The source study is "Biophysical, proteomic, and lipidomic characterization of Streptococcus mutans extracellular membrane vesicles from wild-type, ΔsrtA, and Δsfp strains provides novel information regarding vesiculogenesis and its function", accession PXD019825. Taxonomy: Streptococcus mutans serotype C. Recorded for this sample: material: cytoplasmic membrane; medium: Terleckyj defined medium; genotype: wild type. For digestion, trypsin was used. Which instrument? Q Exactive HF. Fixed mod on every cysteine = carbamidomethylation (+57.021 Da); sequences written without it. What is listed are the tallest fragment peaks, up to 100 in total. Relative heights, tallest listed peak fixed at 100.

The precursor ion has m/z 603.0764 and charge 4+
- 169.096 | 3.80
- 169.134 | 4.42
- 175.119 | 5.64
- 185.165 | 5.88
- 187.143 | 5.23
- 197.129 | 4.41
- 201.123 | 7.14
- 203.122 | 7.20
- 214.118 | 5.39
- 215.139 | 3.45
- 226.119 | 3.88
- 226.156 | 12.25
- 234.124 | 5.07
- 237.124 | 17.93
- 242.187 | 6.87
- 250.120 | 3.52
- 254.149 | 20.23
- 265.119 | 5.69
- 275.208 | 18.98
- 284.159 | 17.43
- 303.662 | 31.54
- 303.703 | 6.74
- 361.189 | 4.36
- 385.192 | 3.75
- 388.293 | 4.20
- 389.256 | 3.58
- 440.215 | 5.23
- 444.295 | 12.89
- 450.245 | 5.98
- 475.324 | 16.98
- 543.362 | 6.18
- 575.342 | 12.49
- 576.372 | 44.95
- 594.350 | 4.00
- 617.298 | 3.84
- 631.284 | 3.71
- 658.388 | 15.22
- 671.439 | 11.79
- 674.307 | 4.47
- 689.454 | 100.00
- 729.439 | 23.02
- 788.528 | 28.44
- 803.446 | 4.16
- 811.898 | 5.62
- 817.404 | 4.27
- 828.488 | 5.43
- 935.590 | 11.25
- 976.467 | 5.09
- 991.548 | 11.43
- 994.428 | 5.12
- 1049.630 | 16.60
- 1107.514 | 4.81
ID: GPVMNYQDKDLVNFVLTSLKK (high)
Molecular formula: C109H177N27O32S
Calculated monoisotopic mass: 2408.2774 Da
Precursor error: -0.4 ppm
Explained intensity: 56%
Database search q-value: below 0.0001
Residues the ladder does not order: G1-V3, N5-V12
Fragment ions:
ion	m/z
y6	689.45
y5	576.37
y7	788.53
b3	254.15
y2	275.21
y4	475.32
y9	1049.63
a3	226.16
y6-H2O	671.44
y8	935.59
int SL	201.12
int LK	242.19
int VN	214.12
int LT-CO	187.14
int PV-CO	169.13
int PV	197.13
int VNF	361.19
y3	388.29
b4	385.19
int LT	215.14
Likely also present: TYLPADGVYVADVIVGR (3+), giving y1 175.12, b2 265.12, y4 444.30, y5 543.36, y6 658.39, b8 817.40, y8 828.49